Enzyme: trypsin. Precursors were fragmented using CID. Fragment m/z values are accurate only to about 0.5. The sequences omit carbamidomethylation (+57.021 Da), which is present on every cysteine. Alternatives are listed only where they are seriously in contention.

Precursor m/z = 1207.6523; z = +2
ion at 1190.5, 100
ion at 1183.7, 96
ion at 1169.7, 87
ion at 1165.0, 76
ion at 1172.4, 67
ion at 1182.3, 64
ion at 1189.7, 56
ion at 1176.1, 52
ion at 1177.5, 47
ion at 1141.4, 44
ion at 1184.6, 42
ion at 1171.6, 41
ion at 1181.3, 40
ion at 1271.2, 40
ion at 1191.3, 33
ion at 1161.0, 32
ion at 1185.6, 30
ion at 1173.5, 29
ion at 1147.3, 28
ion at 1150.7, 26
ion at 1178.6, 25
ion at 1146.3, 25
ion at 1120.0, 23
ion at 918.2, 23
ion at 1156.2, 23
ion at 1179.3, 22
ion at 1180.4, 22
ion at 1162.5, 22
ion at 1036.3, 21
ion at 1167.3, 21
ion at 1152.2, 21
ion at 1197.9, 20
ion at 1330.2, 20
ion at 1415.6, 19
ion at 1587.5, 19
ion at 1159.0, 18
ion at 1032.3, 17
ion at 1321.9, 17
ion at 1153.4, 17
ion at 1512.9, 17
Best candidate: NIWANDLATSLALLQSLEGTVGK
Confidence in the match: tentative, 60%
Next best: something unlisted (tentative, 40%)
Labelled peaks: y22^2+ (1150.7), y14 (1415.6)